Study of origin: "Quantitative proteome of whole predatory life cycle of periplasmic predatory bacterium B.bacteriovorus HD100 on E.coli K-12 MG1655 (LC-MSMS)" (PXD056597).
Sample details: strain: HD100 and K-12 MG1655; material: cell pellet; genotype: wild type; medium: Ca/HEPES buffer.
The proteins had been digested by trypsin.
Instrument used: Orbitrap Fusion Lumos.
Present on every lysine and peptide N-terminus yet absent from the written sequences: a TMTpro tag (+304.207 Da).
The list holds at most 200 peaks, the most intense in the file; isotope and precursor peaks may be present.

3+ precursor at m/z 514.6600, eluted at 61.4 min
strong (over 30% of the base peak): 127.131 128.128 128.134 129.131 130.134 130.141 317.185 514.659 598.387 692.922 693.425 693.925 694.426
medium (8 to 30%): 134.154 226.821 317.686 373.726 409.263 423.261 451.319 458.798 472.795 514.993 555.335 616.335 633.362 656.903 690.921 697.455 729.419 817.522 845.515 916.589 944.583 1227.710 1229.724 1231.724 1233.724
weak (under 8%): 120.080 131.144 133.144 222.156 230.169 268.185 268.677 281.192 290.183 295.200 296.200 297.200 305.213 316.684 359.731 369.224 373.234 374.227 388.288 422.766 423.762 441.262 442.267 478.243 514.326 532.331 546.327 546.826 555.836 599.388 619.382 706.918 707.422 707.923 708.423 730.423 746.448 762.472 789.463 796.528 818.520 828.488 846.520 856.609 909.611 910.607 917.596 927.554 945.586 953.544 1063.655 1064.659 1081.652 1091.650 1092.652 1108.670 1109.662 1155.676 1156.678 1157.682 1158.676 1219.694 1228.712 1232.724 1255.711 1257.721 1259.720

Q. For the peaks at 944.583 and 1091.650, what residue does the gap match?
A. Taking the difference yields 147.067, in agreement with phenylalanine (F), residue mass 147.068.

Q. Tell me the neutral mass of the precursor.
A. It comes to 1540.958 Da, via (m/z − 1.00728) × 3.

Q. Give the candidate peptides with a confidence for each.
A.
- RGDIVVFK - 99%

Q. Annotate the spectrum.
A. F immonium at 120.080 | tag reporter at 127.131 | tag reporter at 128.128 | tag reporter at 128.134 | tag reporter at 129.131 | tag reporter at 130.134 | tag reporter at 130.141 | tag reporter at 131.144 | tag reporter at 133.144 | tag reporter at 134.154 | tag ion at 305.213 | b3^2 at 317.185 | b3^2 M+1 at 317.686 | b4^2 at 373.726 | b4^2 M+1 at 374.227 | b5^2 at 423.261 | b5^2 M+1 at 423.762 | y1 at 451.319 | b6^2 at 472.795 | precursor^3 at 514.659 | precursor^3 M+1 at 514.993 | y7-H2O^2 at 532.331 | b7^2 at 546.327 | b7^2 M+1 at 546.826 | y2 at 598.387 | y2 M+1 at 599.388 | b3-NH3 at 616.335 | b3 at 633.362 | y3 at 697.455 | b4-NH3 at 729.419 | b4-NH3 M+1 at 730.423 | b4 at 746.448 | y4 at 796.528 | a5 at 817.522 | a5 M+1 at 818.520 | b5-NH3 at 828.488 | b5 at 845.515 | b5 M+1 at 846.520 | y5 at 909.611 | y5 M+1 at 910.607 | a6 at 916.589 | a6 M+1 at 917.596 | b6-NH3 at 927.554 | b6 at 944.583 | b6 M+1 at 945.586 | a7 at 1063.655 | a7 M+1 at 1064.659 | y7 at 1081.652 | b7 at 1091.650 | b7 M+1 at 1092.652

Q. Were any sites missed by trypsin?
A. Missed after R1; count 1.

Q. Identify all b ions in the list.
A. b3, b4, b5, b6 and b7.

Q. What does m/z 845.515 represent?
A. That peak, m/z 845.515, is b5: the first 5 residues (RGDIV), charge 1+.